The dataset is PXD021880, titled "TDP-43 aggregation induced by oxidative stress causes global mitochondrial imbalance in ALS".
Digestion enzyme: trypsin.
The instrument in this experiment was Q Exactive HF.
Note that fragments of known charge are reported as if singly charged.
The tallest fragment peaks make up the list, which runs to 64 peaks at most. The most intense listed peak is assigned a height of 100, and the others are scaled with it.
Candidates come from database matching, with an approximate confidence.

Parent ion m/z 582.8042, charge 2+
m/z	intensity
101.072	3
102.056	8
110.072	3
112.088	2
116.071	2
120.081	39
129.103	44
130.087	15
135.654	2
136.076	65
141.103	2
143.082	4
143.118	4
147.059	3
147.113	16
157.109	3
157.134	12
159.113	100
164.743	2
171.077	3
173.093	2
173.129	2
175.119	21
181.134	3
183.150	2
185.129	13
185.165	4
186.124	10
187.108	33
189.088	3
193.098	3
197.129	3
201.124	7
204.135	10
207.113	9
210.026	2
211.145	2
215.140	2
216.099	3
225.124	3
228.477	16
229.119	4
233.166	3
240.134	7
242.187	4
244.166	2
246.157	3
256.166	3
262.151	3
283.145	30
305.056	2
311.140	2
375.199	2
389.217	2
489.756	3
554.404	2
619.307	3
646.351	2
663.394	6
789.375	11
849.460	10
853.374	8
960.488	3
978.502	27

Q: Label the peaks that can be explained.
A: y1 at 147.113, y2 at 204.135, y6 at 663.394, y8 at 849.460, y9 at 978.502, y9^2+ at 489.756, b2 at 187.108, y1-H2O at 129.103, y1-NH3 at 130.087, y2-H2O at 186.124, y9-H2O at 960.488, a2 at 159.113, int(VE-CO) at 201.124, int(VE) at 229.119, imm E at 102.056, imm R-NH3 at 112.088, imm F at 120.081

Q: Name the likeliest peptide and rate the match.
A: {"SVEGEFRGVGK": 0.98}